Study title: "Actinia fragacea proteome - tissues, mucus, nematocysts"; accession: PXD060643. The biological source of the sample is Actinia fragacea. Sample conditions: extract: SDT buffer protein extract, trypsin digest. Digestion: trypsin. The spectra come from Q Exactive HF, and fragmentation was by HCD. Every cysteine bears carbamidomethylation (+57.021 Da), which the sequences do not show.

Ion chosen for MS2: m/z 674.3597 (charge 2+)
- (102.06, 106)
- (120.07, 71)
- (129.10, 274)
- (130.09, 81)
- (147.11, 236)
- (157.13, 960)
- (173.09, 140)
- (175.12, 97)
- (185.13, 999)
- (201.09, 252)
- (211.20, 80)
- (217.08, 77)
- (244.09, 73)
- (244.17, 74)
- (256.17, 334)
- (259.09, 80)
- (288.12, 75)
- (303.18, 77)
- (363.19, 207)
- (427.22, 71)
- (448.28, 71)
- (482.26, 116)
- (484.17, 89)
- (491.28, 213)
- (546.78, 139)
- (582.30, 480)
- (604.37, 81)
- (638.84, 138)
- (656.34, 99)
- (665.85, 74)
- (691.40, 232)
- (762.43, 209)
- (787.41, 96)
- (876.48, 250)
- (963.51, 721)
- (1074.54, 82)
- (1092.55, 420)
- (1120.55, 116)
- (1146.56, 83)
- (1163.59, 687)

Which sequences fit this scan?
ALAESNASLKSEK
Confidence: confident, 99%
Could also be: nothing close

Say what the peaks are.
Imm-E: 102.06
y1-H2O: 129.10
y1-NH3: 130.09
y1: 147.11
a2: 157.13
int. AE-CO: 173.09
b2: 185.13
int. AE: 201.09
int. ES: 217.08
b3: 256.17
int. AES: 288.12
y3: 363.19
y9++: 482.26
y4: 491.28
y10++: 546.78
y11++: 582.30
y5: 604.37
y12++: 638.84
prec-NH3++: 665.85
y6: 691.40
y7: 762.43
y8: 876.48
y9: 963.51
y10-H2O: 1074.54
y10: 1092.55
y11-NH3: 1146.56
y11: 1163.59

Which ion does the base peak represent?
The peak at m/z 185.13 belongs to b2, i.e. the first 2 residues (AL), charge 1+.

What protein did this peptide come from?
Rootletin-like isoform X1 (LOC116290534, A0A6P8HCS5, Actinia tenebrosa), residues 940 to 952.

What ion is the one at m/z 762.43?
The ion y7 gives the peak at m/z 762.43; it corresponds to the last 7 residues (ASLKSEK), charge 1+.

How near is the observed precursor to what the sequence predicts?
The calculated m/z equals 674.3594; accordingly, the error equals +0.5 ppm.